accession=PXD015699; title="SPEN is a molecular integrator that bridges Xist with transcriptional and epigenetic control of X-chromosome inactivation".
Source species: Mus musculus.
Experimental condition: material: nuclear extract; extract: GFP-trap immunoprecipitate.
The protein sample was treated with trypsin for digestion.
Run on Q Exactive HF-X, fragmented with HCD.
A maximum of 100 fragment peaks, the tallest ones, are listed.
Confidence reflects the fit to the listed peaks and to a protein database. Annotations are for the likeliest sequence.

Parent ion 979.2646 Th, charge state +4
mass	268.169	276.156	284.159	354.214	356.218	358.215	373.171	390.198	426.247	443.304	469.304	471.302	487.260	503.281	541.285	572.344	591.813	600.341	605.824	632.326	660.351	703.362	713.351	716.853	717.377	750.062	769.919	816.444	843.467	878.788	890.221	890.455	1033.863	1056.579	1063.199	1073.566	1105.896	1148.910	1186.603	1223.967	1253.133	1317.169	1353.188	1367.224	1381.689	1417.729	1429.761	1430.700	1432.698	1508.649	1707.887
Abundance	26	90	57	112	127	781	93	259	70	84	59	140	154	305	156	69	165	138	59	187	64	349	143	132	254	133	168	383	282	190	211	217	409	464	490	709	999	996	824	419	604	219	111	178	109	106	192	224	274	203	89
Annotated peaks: 276.156: y2, 390.198: y3, 503.281: y4, 632.326: y5, 703.362: y6, 816.444: y7, 541.285: y9++, 591.813: y10++, 1707.887: y15, 1073.566: y19++, 1253.133: y22++, 1317.169: y23++, 1429.761: y26++, 1223.967: y33+++, 358.215: b3, 471.302: b4, 600.341: b5, 843.467: b7, 1056.579: b9, 605.824: b11++, 769.919: b14++, 373.171: y3-NH3, 443.304: a4, 572.344: a5, 354.214: internal PGAK, 356.218: internal LLE, 487.260: internal MLLE
Possible identities:
- LMLLEKDVNPGAKEETPGQRPVVTETHQLAELNEK, 0.99
Elemental formula: C169H281N47O57S | Mass error: +1.0 ppm | Bond coverage: 20 of 34 | Protein: Serine/arginine repetitive matrix protein 2 (Srrm2, Q8BTI8) | Organism: Mus musculus